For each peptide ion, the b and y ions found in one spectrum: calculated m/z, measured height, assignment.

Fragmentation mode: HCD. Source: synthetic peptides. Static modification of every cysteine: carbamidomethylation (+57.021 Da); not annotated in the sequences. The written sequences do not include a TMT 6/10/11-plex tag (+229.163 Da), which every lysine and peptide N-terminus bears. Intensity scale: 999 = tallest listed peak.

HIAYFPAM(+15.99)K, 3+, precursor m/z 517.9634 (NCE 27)
[
240.660 20 "b2^2+"
262.159 10 "y2^2+"
276.179 90 "b3^2+"
297.678 20 "y3^2+"
346.204 999 "y4^2+"
357.710 270 "b4^2+"
367.229 50 "b1"
376.276 70 "y1"
419.738 140 "y5^2+"
431.245 80 "b5^2+"
479.771 30 "b6^2+"
480.313 40 "b2"
515.290 20 "b7^2+"
523.311 140 "y2"
551.350 210 "b3"
594.348 130 "y3"
691.401 370 "y4"
714.414 350 "b4"
838.469 10 "y5"
861.482 260 "b5"
]

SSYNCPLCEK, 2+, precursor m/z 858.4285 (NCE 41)
[
317.202 509 "b1"
376.276 589 "y1"
404.234 549 "b2"
505.318 370 "y2"
567.298 420 "b3"
665.349 709 "y3"
681.341 669 "b4"
778.433 120 "y4"
841.371 609 "b5"
875.486 999 "y5"
938.424 90 "b6"
1035.516 280 "y6"
1051.508 140 "b7"
1149.559 120 "y7"
1211.539 60 "b8"
1312.623 70 "y8"
1340.581 80 "b9"
1399.655 100 "y9"
]

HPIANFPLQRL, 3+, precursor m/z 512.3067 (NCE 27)
[
232.645 20 "b2^2+"
288.203 20 "y2"
289.187 170 "b3^2+"
313.703 370 "y5^2+"
324.705 280 "b4^2+"
367.229 340 "b1"
381.727 779 "b5^2+"
387.237 80 "y6^2+"
416.262 70 "y3"
455.261 310 "b6^2+"
464.282 10 "b2"
529.346 110 "y4"
577.366 100 "b3"
584.846 70 "y10^2+"
626.398 999 "y5"
648.403 100 "b4"
762.446 190 "b5"
773.467 100 "y6"
887.510 140 "y7"
909.514 100 "b6"
958.547 190 "y8"
]

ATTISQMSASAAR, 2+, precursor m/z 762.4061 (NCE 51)
[
175.119 889 "y1"
246.156 130 "y2"
301.207 669 "b1"
317.193 100 "y3"
402.255 529 "b2"
404.225 90 "y4"
503.303 999 "b3"
562.294 70 "y6"
616.387 380 "b4"
693.335 60 "y7"
703.419 240 "b5"
831.477 120 "b6"
908.425 60 "y9"
]

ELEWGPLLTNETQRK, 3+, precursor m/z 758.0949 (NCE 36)
[
359.213 726 "b1"
376.276 363 "y1"
381.245 272 "y4^2+"
472.297 363 "b2"
553.312 91 "y7^2+"
601.339 908 "b3"
609.854 91 "y8^2+"
714.922 363 "y10^2+"
743.433 999 "y11^2+"
787.419 363 "b4"
836.473 636 "y12^2+"
844.440 818 "b5"
900.994 272 "y13^2+"
949.004 91 "b14^2+"
957.536 363 "y14^2+"
1004.569 182 "y6"
1054.577 363 "b7"
1105.616 272 "y7"
1167.661 91 "b8"
1218.700 182 "y8"
1428.837 91 "y10"
1485.859 182 "y11"
]

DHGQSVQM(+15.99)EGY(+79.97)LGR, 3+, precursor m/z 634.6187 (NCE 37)
[
175.119 400 "y1"
232.140 240 "y2"
241.632 160 "b2^2+"
270.142 210 "b3^2+"
334.172 999 "b4^2+"
345.197 80 "b1"
345.224 100 "y3"
377.688 889 "b5^2+"
427.222 160 "b6^2+"
482.256 340 "b2"
491.251 220 "b7^2+"
539.278 430 "b3"
588.254 110 "y4"
645.276 729 "y5"
667.336 270 "b4"
754.368 260 "b5"
774.318 220 "y6"
853.437 180 "b6"
921.354 160 "y7"
981.495 100 "b7"
]